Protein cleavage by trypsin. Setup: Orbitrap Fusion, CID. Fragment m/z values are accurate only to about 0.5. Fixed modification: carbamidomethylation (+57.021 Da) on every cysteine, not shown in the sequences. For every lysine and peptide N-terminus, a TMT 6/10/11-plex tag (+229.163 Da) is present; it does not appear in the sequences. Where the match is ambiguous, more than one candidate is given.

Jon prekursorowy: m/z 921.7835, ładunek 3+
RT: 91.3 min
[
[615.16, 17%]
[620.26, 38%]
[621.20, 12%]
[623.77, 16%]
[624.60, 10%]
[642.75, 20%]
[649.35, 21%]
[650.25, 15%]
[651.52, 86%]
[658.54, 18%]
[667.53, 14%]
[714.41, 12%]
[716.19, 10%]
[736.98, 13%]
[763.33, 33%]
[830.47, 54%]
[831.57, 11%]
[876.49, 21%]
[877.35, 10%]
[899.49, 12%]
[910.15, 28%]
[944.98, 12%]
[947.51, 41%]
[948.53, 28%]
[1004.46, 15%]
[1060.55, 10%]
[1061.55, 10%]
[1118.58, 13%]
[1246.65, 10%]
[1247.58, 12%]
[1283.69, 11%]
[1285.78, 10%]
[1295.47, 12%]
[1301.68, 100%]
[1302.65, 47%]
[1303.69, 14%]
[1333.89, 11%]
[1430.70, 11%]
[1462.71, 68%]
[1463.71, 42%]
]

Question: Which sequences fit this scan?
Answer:
  ESSSPLSSNQSEPGSIALNSYHSR [99%]

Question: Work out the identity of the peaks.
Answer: b4 = 620.26; b4+i = 621.20; y5 = 649.35; y12^2 = 651.52; b11^2 = 667.53; y13^2 = 716.19; y6 = 763.33; b6 = 830.47; b6+i = 831.57; y7 = 876.49; y7+i = 877.35; b7-18 = 899.49; y8 = 947.51; y8+i = 948.53; b8 = 1004.46; y9 = 1060.55; b9 = 1118.58; b10 = 1246.65; y12-18 = 1283.69; b23^2 = 1295.47; y12 = 1301.68; y12+i = 1302.65; y13 = 1430.70; b12 = 1462.71; b12+i = 1463.71

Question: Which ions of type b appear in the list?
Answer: b4, b6, b8, b9, b10, b11, b12 and b23.